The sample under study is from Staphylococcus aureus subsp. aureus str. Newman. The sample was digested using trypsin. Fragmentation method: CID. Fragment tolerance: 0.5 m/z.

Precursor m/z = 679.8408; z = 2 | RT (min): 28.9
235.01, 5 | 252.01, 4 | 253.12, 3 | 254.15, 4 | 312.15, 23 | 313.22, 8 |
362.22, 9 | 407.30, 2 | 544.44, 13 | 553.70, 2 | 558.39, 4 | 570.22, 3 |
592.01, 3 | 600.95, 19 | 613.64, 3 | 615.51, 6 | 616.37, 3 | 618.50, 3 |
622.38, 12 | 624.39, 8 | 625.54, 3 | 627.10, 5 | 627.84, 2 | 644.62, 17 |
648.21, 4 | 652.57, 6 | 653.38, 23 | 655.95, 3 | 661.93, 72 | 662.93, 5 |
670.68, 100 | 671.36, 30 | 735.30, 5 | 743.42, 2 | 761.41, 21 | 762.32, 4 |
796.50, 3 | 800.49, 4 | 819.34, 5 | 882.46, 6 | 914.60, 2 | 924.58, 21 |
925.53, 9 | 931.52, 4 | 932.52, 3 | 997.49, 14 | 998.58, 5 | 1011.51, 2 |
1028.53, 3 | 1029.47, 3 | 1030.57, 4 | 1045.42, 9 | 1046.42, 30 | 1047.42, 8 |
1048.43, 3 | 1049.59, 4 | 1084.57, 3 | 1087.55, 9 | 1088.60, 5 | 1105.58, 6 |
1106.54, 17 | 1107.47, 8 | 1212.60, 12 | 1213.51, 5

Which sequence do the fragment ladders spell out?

The neutral mass of the precursor (m/z 679.8408, 2+) is 1357.667 Da.

From a start of water plus a proton (19.018), the y ions read from the C-terminal end:
y 362.22: +343.20 = an unresolved gap
y 624.39: +262.17 = a gap that fits D + F, or D + M(+15.99), or M + M, or V + Y (order open)
y 761.41: +137.02 = H
y 924.58: +163.17 = Y
y 1087.55: +162.97 = Y
What remains between the final y ion and the whole peptide (MH+)? 271.12 = a gap that fits D + R (order open)

The b series goes from the N-terminus, and its starting value is a proton (1.007):
b 735.30: +734.29 = an unresolved gap
b 882.46: +147.16 = F
b 997.49: +115.03 = D
b 1084.57: +87.08 = S
b 1212.60: +128.03 = K/Q
Mass difference, last b ion to MH+ minus H2O: 128.06 = K/Q

So far the sequence reads <271.12>YYHFDS(K/Q)(K/Q), with masses in place of the unread parts.

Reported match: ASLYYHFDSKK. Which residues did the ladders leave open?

Gap 271.12 -> ASL (271.153)
Calculated mass 1357.667 Da; observed 1357.667 Da.

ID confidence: 99%
Identified fragments:
precursor-H2O^2+ 670.68
y7 924.58
y6 761.41
y9^2+ 600.95
y10^2+ 644.62
b8 997.49
y8^2+ 544.44
b10 1212.60
y8 1087.55
y3 362.22
y7 isotope 925.53
y5 624.39
b7 882.46
b10 isotope 1213.51
b6 735.30
b8 isotope 998.58
y8 isotope 1088.60
y6 isotope 762.32
b3-H2O 254.15
b9 1084.57
y5 isotope 625.54
a4 407.30
y6-H2O 743.42